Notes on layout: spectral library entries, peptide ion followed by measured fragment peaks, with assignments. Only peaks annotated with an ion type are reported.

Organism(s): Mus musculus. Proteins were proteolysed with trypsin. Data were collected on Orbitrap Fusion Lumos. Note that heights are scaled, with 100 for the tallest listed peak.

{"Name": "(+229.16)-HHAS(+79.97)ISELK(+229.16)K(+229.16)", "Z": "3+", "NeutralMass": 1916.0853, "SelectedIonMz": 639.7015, "mz_values": [230.170,339.234,367.229,376.275,423.812,504.287,531.849,575.324,588.391,607.043,622.902,644.346,658.420,722.426,726.950,1244.793,1315.832], "intensity_values": [10,2,7,2,3,3,2,2,3,100,3,2,6,1,12,2,1], "annotation": ["tag ion","a1","b1","y1","y3^2","b2","y5^2","b3","y6^2","prec-H3PO4^3","y7-H3PO4^2","b4-H3PO4","y8-H3PO4^2","b9-H3PO4^2","y9-H3PO4^2","y7-H3PO4","y8-H3PO4"]}
Conf.: 98%

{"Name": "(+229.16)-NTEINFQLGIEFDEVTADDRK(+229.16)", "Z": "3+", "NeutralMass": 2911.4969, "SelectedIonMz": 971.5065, "mz_values": [101.071,120.081,230.170,234.123,262.118,266.692,276.134,316.218,324.205,344.213,376.275,390.177,417.265,445.260,515.349,517.294,532.376,546.308,574.303,581.816,630.377,647.403,659.392,687.387,712.865,745.402,762.430,777.385,777.887,801.429,833.466,862.437,917.487,918.979,920.501,934.515,948.497,965.834,1033.582,1048.556,1076.555,1113.558,1114.065,1145.605,1162.624,1189.638,1246.661,1277.650,1424.718,1553.761,1723.866,1836.946], "intensity_values": [7,44,74,8,8,45,11,8,43,22,47,10,10,17,8,9,27,18,91,31,10,39,11,66,13,7,7,7,8,100,11,16,12,8,12,22,40,24,13,10,45,7,11,7,22,16,23,17,17,18,17,9], "annotation": ["Imm-Q","Imm-F","tag ion","internal-NF-CO","internal-NF","y2^2","internal-FQ","a1","y3^2","b1","y1","internal-NFQ","a2","b2","y2-NH3","y7^2","y2","a3","b3","y8^2","y3-NH3","y3","a4","b4","y10^2","y4-NH3","y4","y11^2","y11^2 13C","b5","y5","y13^2","y6-NH3","y14^2","a6","y6","b6","prec-NH3^3","y7","a7","b7","y17^2","y17^2 13C","y8-NH3","y8","b8","b9","y9","y10","y11","y13","y14"]}
Conf.: 99%

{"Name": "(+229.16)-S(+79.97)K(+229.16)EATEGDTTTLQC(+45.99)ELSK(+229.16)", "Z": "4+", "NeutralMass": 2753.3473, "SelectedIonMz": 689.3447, "mz_values": [101.071,102.055,201.087,213.087,230.170,231.097,242.150,279.047,376.275,463.307,477.756,543.812,576.391,592.801,621.313,629.837,678.826,680.363,705.434,720.344,729.349,770.868,781.409,821.392,830.397,837.951,854.431,877.934,901.979,954.498,982.488], "intensity_values": [8,16,6,9,47,7,9,11,65,100,8,8,57,17,9,16,54,10,28,22,13,24,13,68,9,8,54,7,7,22,18], "annotation": ["Imm-Q","Imm-E","internal-EA","internal-TE-H2O","tag ion","internal-TE","internal-LQ","internal-C(+45.99)E","y1","y2","b4^2","b6-H3PO4^2","y3","b6^2","b7^2","b8-H3PO4^2","b8^2","b9-H3PO4^2","y4","b9-H2O^2","b9^2","b10-H2O^2","b11-H3PO4^2","b11-H2O^2","b11^2","b12-H3PO4^2","y5","b12-H2O^2","b13-H3PO4^2","b4","y6"]}
Conf.: 95%

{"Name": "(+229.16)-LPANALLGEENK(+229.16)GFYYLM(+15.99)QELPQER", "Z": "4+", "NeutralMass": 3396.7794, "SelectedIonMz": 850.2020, "mz_values": [102.055,120.080,136.075,175.118,226.118,230.170,258.108,276.101,304.161,315.259,343.254,511.343,512.245,529.272,625.386,642.356,668.429,696.424,771.398,809.507,855.003,882.431,883.512,884.015,899.458,922.591,957.047,957.547,982.494,1038.578,1039.080,1046.492,1095.579,1120.110,1120.612,1159.577,1176.650,1177.153], "intensity_values": [7,17,29,21,8,52,8,7,9,15,51,14,16,82,54,43,11,100,28,60,13,13,14,20,27,12,17,27,22,18,31,16,11,19,33,9,8,16], "annotation": ["Imm-E","Imm-F","Imm-Y","y1","internal-PQ","tag ion","internal-QE","internal-M(+15.99)Q","y2","a1","b1","b3","y4-NH3","y4","b4","y5","a5","b5","y6","b6","b12^2","y7-NH3","b13^2","b13^2 13C","y7","b7","b14^2","b14^2 13C","y8-CH4SO","b15^2","b15^2 13C","y8","y9-CH4SO","b16^2","b16^2 13C","y9","b17^2","b17^2 13C"]}
Conf.: 99%

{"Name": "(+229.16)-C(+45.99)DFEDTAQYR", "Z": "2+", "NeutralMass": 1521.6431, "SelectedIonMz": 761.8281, "mz_values": [101.071,102.055,120.081,136.075,158.092,175.119,200.103,230.170,301.150,321.156,338.182,351.172,379.167,449.214,466.240,494.194,537.278,613.267,638.325,641.262,736.326,742.310,752.824,753.352,770.304,882.395,885.331,958.383,968.368,986.379,1029.462,1039.406,1057.416,1144.489,1157.480,1185.473], "intensity_values": [8,5,8,15,15,37,4,56,4,21,9,8,12,4,4,57,10,4,100,16,4,7,13,15,24,10,86,6,11,25,58,6,32,20,8,27], "annotation": ["Imm-Q","Imm-E","Imm-F","Imm-Y","y1-NH3","y1","internal-AQ","tag ion","internal-TAQ","y2-NH3","y2","a1","b1","y3-NH3","y3","b2","y4","a3","y5","b3","y6-NH3","a4","prec-H2O^2","y6","b4","y7","b5","a6","b6-H2O","b6","y8","b7-H2O","b7","y9","a8","b8"]}
Conf.: 99%